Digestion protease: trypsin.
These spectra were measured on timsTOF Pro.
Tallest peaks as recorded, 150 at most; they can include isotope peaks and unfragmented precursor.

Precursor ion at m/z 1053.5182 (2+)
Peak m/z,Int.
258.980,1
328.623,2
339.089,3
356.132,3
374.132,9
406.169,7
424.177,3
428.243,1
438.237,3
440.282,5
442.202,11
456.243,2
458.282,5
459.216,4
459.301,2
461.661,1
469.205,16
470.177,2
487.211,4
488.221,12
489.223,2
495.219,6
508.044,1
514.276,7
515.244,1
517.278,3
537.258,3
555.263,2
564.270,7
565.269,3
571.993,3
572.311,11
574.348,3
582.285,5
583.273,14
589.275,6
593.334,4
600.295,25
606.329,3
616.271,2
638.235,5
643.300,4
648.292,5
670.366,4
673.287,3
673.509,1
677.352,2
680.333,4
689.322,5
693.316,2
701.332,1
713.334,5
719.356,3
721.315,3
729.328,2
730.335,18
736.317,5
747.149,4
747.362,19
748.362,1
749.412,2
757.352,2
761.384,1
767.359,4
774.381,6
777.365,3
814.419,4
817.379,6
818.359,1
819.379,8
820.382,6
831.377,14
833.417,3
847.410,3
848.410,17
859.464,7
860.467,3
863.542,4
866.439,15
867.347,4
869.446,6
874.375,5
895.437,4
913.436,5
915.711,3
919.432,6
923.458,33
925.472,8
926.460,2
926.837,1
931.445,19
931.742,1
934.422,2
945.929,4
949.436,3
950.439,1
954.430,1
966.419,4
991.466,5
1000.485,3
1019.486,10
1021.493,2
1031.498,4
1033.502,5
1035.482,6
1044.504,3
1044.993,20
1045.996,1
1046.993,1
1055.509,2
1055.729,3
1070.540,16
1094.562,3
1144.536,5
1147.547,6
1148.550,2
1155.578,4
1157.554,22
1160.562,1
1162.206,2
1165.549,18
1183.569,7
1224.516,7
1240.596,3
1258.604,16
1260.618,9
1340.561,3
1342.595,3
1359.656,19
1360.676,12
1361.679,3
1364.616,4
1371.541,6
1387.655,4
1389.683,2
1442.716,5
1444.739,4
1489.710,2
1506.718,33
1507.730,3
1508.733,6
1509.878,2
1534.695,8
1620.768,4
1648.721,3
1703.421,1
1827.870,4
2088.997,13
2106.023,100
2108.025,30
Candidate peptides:
1. SGNDLIFTTSFGFM[Oxidation]NPTLK: confident
Modified residues: oxidation on M14
Molecular formula: C95H144N22O30S
Theoretical neutral mass: 2105.0139 Da
Intensity explained: 43%
Bonds covered: 12 of 18
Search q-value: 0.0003
Measured neutral mass: 2105.022 Da
Peak assignments: y7 (866.439), y8 (923.458), y9 (1070.540), y10 (1157.554), y11 (1258.604), y12 (1359.656), y12^2 (680.333), y13 (1506.718), b4 (374.132), b5 (487.211), b6 (600.295), b7 (747.362), b8 (848.410), b11 (1183.569), b13 (1387.655), b14 (1534.695), b15 (1648.721), y4-H2O (440.282), y8-CH4SO (859.464), y13-CH4SO (1442.716), y13-NH3 (1489.710), b5-H2O (469.205), b6-H2O (582.285), b6-NH3 (583.273), b7-NH3 (730.335), b8-NH3 (831.377), b9-H2O (931.445), b11-H2O (1165.549), a5 (459.216), precursor-H2O^2 (1044.504), precursor-NH3^2 (1044.993), internal NDLI (456.243), b7 13C (748.362), y8-CH4SO 13C (860.467), y13 13C (1507.730), y13 13C2 (1508.733)